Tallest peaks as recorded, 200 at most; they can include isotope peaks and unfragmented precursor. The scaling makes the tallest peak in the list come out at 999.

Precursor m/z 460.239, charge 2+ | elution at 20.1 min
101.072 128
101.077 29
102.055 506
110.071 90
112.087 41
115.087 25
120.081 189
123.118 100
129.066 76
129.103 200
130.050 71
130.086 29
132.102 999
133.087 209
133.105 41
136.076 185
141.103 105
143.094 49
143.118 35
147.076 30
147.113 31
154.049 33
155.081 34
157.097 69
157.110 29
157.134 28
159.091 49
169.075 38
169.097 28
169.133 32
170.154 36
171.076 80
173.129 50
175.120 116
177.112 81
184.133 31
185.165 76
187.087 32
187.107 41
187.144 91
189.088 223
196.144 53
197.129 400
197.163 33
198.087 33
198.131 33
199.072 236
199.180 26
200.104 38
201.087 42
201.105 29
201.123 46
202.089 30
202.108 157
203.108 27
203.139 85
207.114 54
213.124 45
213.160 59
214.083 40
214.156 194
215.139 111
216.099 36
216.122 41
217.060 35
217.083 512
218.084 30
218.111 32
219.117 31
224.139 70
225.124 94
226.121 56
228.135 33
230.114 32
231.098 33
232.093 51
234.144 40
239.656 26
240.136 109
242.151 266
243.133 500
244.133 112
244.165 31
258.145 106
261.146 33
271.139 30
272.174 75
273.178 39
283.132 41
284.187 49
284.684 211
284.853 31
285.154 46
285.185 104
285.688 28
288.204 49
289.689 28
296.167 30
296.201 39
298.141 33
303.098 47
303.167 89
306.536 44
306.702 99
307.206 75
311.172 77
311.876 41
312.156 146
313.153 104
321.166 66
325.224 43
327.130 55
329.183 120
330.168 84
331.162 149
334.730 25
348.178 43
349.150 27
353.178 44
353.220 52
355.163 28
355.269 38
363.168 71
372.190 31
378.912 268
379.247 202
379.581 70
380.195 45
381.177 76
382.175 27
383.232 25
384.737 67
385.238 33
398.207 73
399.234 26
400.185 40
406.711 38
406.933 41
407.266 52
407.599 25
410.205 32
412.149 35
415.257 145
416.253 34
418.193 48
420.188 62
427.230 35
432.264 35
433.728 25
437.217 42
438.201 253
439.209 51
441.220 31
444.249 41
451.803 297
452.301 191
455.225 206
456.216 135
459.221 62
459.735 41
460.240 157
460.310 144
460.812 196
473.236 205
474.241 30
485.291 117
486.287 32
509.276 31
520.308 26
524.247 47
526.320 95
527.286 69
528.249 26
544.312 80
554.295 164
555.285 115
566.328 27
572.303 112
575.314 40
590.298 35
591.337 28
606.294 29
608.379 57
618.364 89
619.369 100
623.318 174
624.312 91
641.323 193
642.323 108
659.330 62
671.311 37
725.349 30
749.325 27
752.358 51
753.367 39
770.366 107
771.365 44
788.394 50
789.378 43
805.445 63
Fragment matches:
y1 +I	132.102
y2 +E	261.146
y3 +S	348.178
b2 +QL	242.151
b3 +S	329.183
b5 +SG	473.236
b6 +V	572.303
b7 +S	659.330
y2-18	243.133
y3-18	330.168
b2-18	224.139
b2-17	225.124
b3-18	311.172
b3-17	312.156
b4-18	398.207
b5-18	455.225
b5-17	456.216
b6-18	554.295
b6-17	555.285
b7-18	641.323
b8-18	770.366
a1	101.072
a2	214.156
a6	544.312
p^2+	460.240
internal-SSG-18	214.083
internal-SSG	232.093
internal-SSGV	331.162
immonium E	102.055
y1 isotope	133.105
b5 isotope	474.241
b7-18 isotope	642.323
b8-18 isotope	771.365
Peptide: QLSSGVSEI [very strong, 99%]
Modifications: none
Theoretical neutral mass: 918.4658 Da
Matched intensity: 31%
Bonds covered: 6 of 8
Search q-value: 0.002
Protein: Heat shock protein beta-1 (HSPB1, P04792)
Location: 80-88
Protein's organism: Homo sapiens
Cleavage: one end was not made by the enzyme
Residues whose order the peaks leave open: Q1-L2, S4-G5

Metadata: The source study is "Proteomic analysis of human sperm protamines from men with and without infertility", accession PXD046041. The sample analysed here came from Homo sapiens. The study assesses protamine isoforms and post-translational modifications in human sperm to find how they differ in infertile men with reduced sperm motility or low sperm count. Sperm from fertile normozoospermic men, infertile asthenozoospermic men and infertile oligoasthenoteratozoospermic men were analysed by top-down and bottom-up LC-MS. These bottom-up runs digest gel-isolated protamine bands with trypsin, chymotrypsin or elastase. The sample: material: sperm; extract: acid-extracted protamines, gel bands of protamine 1 and 2. Protein digestion was performed with trypsin. The instrument in this experiment was Orbitrap Fusion Lumos.